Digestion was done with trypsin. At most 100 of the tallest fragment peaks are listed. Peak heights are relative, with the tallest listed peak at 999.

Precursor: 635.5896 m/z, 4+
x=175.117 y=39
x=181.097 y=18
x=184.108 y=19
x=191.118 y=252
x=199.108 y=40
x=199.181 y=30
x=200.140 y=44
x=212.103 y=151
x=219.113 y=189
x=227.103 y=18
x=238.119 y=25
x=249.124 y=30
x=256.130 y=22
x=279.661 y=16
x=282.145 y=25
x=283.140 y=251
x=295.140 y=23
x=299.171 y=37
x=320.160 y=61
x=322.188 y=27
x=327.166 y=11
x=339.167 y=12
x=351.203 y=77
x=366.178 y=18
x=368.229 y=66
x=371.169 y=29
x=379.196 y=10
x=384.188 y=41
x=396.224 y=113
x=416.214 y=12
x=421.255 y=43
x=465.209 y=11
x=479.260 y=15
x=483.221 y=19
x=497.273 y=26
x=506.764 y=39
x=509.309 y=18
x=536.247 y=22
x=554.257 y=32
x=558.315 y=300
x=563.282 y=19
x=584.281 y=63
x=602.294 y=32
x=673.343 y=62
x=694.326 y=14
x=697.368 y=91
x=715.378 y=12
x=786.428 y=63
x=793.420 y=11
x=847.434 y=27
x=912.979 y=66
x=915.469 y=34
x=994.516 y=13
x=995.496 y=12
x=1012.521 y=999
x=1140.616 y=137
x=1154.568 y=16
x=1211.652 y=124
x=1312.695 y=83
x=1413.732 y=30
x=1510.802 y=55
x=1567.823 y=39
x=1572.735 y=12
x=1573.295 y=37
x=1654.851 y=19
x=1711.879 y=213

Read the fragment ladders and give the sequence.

Given a precursor m/z of 635.5896 and a charge of 4+, the neutral mass equals 2538.329 Da.

Reading the y ions from the C-terminus, with water plus a proton (19.018) as the start:
y1 175.117: +156.099 = R
y2 322.188: +147.071 = F
y3 421.255: +99.067 = V
y4 558.315: +137.060 = H
y5 673.343: +115.028 = D
y6 786.428: +113.085 = L/I
y7 915.469: +129.041 = E
y8 1012.521: +97.052 = P
y9 1140.616: +128.095 = K
y10 1211.652: +71.036 = A
y11 1312.695: +101.043 = T
y13 1510.802: +198.107 = perhaps P + T (order unknown)
y14 1567.823: +57.021 = G
y15 1654.851: +87.028 = S
y16 1711.879: +57.028 = G
Gap from the last y ion to MH+: 827.46 = a gap of unknown composition

From the N-terminus, the b series, with one proton (1.007) as its origin:
b2 219.113: +218.106 = perhaps A + F (order unknown)
b3 320.160: +101.047 = T
b 602.294: +282.134 = a gap of unknown composition
b 715.378: +113.084 = L/I

Between the cleavages of b 715.378 and y 1711.879, by the precursor mass: 113.09 = L/I

Result: <gap 218.106>T<gap 282.134>LLGSG<gap 198.107>TAKPELDHVFR, incomplete where a mass is shown. I and L are not distinguished.

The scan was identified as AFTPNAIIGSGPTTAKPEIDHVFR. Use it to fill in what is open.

218.106 = AF (calculated 218.106)
282.134 = PNA (calculated 282.133)
198.107 = PT (calculated 198.100)
Total: 2538.323 Da calculated, 2538.329 Da from the precursor.

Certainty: 99%
What each peak is:
y1 175.117
int. TP-H2O 181.097
int. PN-CO 184.108
a2 191.118
int. TP 199.108
int. AK 200.140
int. PN 212.103
b2 219.113
int. PE 227.103
int. GPT-H2O 238.119
int. FT 249.124
int. GPT 256.130
y4 2+ 279.661
int. PNA 283.140
int. NAI 299.171
b3 320.160
y2 322.188
int. IDH 366.178
int. TPNA 384.188
int. PNAI 396.224
y3 421.255
y8 2+ 506.764
int. PNAII 509.309
y4 558.315
b6-H2O 584.281
b6 602.294
y5 673.343
b7-H2O 697.368
b7 715.378
y6 786.428
y16-H2O 2+ 847.434
y17 2+ 912.979
y7 915.469
y8-H2O 994.516
y8-NH3 995.496
y8 1012.521
y9 1140.616
y10 1211.652
y11 1312.695
y13 1510.802
y14 1567.823
y15 1654.851
y16 1711.879